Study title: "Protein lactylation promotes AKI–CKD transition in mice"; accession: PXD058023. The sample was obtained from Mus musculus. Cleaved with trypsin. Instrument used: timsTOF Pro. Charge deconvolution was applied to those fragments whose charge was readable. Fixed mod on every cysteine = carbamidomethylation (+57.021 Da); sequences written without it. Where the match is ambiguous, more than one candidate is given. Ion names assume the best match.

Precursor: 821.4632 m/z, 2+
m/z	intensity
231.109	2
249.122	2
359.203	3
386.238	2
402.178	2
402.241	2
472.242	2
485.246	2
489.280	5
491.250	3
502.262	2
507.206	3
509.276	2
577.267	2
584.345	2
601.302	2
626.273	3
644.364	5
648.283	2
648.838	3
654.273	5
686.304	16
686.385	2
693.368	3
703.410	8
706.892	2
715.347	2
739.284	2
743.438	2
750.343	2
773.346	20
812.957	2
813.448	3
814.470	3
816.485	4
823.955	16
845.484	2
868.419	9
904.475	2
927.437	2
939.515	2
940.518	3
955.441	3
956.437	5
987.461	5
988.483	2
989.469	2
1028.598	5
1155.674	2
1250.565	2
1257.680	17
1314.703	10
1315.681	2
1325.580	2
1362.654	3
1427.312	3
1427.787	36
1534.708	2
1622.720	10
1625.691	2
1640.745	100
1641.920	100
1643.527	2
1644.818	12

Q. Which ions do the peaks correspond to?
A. {"y4": 489.280, "y5-NH3": 686.385, "y5": 703.410, "precursor-NH3++": 812.957, "b9": 939.515, "y10": 1257.680, "y11": 1314.703, "y12": 1427.787, "precursor": 1641.920}

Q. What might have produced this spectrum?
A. TILGPTENIK(hib)SINR (90%)

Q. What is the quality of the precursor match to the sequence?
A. The m/z should be 821.4621 in theory, so the error is +1.3 ppm.